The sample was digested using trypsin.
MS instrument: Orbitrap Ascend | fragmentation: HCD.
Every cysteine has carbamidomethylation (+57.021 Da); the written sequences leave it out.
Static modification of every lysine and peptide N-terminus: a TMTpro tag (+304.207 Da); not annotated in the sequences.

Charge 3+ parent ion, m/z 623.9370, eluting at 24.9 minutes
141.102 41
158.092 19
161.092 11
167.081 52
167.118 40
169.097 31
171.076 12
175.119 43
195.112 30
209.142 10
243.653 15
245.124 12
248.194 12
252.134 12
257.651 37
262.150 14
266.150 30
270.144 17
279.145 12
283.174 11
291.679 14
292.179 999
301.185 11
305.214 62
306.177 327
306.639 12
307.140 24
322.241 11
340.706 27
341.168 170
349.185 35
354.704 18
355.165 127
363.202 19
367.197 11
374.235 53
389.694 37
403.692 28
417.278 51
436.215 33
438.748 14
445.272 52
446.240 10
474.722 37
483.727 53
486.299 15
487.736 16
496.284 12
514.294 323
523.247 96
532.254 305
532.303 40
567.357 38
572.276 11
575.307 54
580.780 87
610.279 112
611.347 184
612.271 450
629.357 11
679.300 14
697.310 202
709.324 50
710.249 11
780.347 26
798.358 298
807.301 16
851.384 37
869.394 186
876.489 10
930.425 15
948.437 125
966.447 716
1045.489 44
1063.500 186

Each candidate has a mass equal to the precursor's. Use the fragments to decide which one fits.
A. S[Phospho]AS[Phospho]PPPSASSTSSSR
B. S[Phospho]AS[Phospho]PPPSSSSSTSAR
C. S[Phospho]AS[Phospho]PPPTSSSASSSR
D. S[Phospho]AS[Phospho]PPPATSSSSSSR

Answer: D
b and y ions with a match: 12 for A, 9 for B, 13 for C and 16 for D.

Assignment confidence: 99%
Fragment matches: int. PA-CO (141.10) | y_1-NH3 (158.09) | int. PP-CO (167.12) | int. PA (169.10) | y_1 (175.12) | int. PP (195.11) | y_2-NH3 (245.12) | int. PAT-H2O (252.13) | y_2 (262.15) | int. PPA (266.15) | int. PAT (270.14) | intact tag (305.21) | y_3 (349.19) | int. PPPA (363.20) | int. PPAT (367.20) | y_4 (436.22) | b_2-H3PO4 (445.27) | y_10-H2O 2+ (474.72) | y_10 2+ (483.73) | y_5 (523.25) | y_11 2+ (532.25) | y_12 2+ (580.78) | y_6 (610.28) | b_3-H3PO4 (612.27) | y_7-H2O (679.30) | y_7 (697.31) | b_4-H3PO4 (709.32) | b_3 (710.25) | y_8-H2O (780.35) | y_8 (798.36) | b_4 (807.30) | y_9-H2O (851.38) | y_9 (869.39) | y_10-H2O (948.44) | y_10 (966.45) | y_11-H2O (1045.49) | y_11 (1063.50)